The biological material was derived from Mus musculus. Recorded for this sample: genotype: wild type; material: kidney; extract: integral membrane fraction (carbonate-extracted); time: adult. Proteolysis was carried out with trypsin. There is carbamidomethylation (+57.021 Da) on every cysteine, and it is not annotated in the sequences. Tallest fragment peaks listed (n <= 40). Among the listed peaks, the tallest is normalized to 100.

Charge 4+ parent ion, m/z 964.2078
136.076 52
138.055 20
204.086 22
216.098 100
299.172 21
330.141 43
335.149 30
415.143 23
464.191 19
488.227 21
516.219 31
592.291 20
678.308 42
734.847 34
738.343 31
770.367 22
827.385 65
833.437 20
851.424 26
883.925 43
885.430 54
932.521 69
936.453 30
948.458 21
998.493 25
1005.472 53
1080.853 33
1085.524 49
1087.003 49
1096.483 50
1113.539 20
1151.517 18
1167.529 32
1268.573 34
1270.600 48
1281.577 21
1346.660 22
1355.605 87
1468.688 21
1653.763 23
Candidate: TNNWVNRPPTLMEQYNEINAISTACSSGLKECR
Match confidence: 99%
Also possible: none found
Chemical formula: C161H257N49O55S3 | Calculated mass: 3852.7982 Da | Matched intensity: 70% | Bonds covered: 19 of 32 | Source protein: Aminopeptidase N (Anpep, P97449) | Protein positions: 736-768 | Protein's organism: Mus musculus | Precursor neutral mass: 3852.802 Da | Order taken from the database: T1-N2, V5-R7, P8-Q14, S26-L29, C32-R33
Identified fragments:
| m/z | ion |
|---|---|
| 335.149 | y2 |
| 464.191 | y3 |
| 592.291 | y4 |
| 936.453 | y8 |
| 1096.483 | y9 |
| 1167.529 | y10 |
| 1268.573 | y11 |
| 1355.605 | y12 |
| 678.308 | y12^2 |
| 1468.688 | y13 |
| 734.847 | y13^2 |
| 770.367 | y14^2 |
| 1653.763 | y15 |
| 827.385 | y15^2 |
| 883.925 | y16^2 |
| 948.458 | y17^2 |
| 1005.472 | y18^2 |
| 1087.003 | y19^2 |
| 1113.539 | y29^3 |
| 216.098 | b2 |
| 330.141 | b3 |
| 516.219 | b4 |
| 885.430 | b7 |
| 488.227 | a4 |
| 299.172 | INA internal |
| 136.076 | imm. Y |